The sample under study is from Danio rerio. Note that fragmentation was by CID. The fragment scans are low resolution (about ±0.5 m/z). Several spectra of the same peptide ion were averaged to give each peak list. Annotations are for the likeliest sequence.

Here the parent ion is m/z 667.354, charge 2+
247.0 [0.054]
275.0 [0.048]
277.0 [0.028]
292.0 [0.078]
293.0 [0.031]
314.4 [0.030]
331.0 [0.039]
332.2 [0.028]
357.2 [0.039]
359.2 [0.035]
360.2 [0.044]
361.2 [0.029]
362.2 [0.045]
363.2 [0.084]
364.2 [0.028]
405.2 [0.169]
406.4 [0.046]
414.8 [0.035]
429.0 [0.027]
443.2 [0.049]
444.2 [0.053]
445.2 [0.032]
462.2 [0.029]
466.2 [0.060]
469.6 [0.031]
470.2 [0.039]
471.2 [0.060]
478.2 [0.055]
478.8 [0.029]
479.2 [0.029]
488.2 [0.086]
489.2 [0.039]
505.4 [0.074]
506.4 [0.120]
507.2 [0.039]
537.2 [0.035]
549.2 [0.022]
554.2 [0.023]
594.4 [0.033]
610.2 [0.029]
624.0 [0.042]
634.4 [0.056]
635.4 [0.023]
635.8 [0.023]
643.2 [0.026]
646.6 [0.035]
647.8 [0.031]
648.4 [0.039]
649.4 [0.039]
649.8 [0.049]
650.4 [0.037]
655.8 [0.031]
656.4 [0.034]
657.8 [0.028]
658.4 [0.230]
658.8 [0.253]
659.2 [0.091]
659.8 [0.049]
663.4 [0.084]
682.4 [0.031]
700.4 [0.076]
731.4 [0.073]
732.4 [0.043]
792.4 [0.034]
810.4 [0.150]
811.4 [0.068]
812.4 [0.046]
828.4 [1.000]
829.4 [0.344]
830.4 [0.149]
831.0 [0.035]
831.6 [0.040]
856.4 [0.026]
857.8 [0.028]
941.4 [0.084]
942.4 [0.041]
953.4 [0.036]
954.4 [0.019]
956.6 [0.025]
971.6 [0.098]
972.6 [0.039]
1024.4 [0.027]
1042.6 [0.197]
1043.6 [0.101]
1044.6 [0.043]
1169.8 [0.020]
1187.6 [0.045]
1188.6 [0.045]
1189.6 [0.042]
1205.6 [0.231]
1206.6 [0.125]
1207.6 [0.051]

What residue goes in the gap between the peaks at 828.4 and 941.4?
For a gap of 113.0, the match is leucine or isoleucine (L/I), with residue mass 113.1.

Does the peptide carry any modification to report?
No, nothing to report.

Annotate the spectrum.
363.2 y3 +SEK
478.2 y4 +D
634.4 y6 +GV
731.4 y7 +P
828.4 y8 +P
941.4 y9 +L
1042.6 y10 +T
1205.6 y11 +Y
506.4 b4
700.4 b6 +PP
856.4 b8 +GV
971.6 b9 +D
810.4 y8-H2O
488.2 b4-H2O
682.4 b6-H2O
658.4 precursor-H2O 2+
364.2 y3 isotope
507.2 b4 isotope
635.4 y6 isotope
732.4 y7 isotope
829.4 y8 isotope
942.4 y9 isotope
972.6 b9 isotope
1043.6 y10 isotope
1206.6 y11 isotope

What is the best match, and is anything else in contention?
KYTLPPGVDSEK, 99%

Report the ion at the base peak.
The identity of the m/z 828.4 peak is y8: the last 8 residues (PPGVDSEK), charge 1+.

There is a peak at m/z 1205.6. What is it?
The peak at m/z 1205.6 is assigned to y11, which represents the last 11 residues (YTLPPGVDSEK), charge 1+.

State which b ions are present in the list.
b4, b6, b8 and b9.

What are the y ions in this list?
y3, y4, y6, y7, y8, y9, y10 and y11.